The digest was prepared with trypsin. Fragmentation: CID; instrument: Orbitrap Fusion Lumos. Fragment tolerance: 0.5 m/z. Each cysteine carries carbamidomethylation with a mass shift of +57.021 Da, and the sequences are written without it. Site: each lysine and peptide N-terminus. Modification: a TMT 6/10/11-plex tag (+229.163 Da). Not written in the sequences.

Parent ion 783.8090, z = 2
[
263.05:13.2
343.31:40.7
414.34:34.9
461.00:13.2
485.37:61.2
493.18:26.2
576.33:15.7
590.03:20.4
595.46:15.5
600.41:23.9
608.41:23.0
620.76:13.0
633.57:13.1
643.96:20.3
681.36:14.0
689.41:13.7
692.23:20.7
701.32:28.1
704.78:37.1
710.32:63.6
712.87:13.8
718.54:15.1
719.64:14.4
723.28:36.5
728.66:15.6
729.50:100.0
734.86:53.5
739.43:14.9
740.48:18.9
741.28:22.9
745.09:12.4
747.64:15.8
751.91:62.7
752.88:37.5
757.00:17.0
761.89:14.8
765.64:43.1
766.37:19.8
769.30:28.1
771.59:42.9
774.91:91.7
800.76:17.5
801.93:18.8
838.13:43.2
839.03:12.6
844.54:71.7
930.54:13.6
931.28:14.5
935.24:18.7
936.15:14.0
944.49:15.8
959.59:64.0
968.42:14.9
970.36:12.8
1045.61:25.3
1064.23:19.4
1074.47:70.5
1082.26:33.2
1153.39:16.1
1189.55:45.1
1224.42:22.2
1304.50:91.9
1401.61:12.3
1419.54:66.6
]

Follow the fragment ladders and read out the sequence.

The neutral mass calculated from the precursor m/z 783.8090 and charge 2+ is 1565.603 Da.

y-ion series, C-terminus onward, starting at 19.018 (water plus a proton):
y2 263.05: +244.03 = a gap that may be D + E, or F + P, or L/I + M, or M(+15.99) + P (this step gives no order)
y4 493.18: +230.13 = a gap that may be D + D, or E + T, or M + V (this step gives no order)
y5 608.41: +115.23 = D
y6 723.28: +114.87 = D
y7 838.13: +114.85 = D
y9 1082.26: +244.13 = a gap that may be D + E, or F + P, or L/I + M, or M(+15.99) + P (this step gives no order)
y10 1153.39: +71.13 = A
y11 1224.42: +71.03 = A
From the end of the y ladder to the whole peptide (MH+): 342.19 = L/I with the terminal +229.16

Stepping through the b ions from the N-terminus, beginning from a proton (1.007):
b1 343.31: +342.30 = L/I with the terminal +229.16
b2 414.34: +71.03 = A
b3 485.37: +71.03 = A
b4 600.41: +115.04 = D
b5 729.50: +129.09 = E
b6 844.54: +115.04 = D
b7 959.59: +115.05 = D
b8 1074.47: +114.88 = D
b9 1189.55: +115.08 = D
b10 1304.50: +114.95 = D
b11 1419.54: +115.04 = D
Step from the final b ion to the whole peptide (MH+ - H2O): 129.06 = E

The matched peptide is LAADEDDDDDDE, calculated mass 1565.606 Da. Note that the steps do not separate L from I.

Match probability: 99%
Labelled peaks: {"b5": 729.50, "b10": 1304.50, "precursor-H2O++": 774.91, "b6": 844.54, "b8": 1074.47, "b11": 1419.54, "b7": 959.59, "b3": 485.37, "b9": 1189.55, "y7": 838.13, "b1": 343.31, "y6": 723.28, "b2": 414.34, "y9": 1082.26, "a5": 701.32, "y4": 493.18, "b4": 600.41, "y5": 608.41, "y11": 1224.42, "y9-H2O": 1064.23, "y10": 1153.39, "y2": 263.05, "y7 iso1": 839.03, "b11-H2O": 1401.61}